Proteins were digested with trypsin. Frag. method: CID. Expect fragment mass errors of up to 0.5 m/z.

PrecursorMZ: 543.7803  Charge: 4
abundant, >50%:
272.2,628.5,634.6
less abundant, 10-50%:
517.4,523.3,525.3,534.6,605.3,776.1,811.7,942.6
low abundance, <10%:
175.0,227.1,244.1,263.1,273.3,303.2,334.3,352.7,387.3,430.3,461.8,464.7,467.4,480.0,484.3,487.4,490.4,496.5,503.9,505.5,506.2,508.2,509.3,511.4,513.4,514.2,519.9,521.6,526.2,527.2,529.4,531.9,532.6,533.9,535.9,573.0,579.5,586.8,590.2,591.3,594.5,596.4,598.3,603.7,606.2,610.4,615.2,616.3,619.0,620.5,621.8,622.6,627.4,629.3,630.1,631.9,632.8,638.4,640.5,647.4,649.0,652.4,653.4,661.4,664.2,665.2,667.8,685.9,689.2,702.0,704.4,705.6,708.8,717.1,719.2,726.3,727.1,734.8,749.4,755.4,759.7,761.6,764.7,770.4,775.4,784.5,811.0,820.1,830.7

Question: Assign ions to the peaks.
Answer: 272.2: y2 | 605.3: y5 | 704.4: y6 | 784.5: b13++ | 523.3: b13+++ | 820.1: b14++ | 634.6: b16+++ | 517.4: b13-H2O+++ or y4-NH3 | 726.3: b12-H2O++ or b12-NH3++ | 606.2: y5 iso1

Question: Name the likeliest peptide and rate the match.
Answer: QLSDFDKKEYTLVAFDPR (near certain)

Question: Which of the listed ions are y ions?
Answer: y2, y5 and y6.

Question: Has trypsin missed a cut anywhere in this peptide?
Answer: 2 altogether: after K7 and K8.

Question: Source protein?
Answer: Valacyclovir hydrolase (CGI_10026309, K1PJE1), residues 69 to 86.

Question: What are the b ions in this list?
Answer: b13, b14 and b16.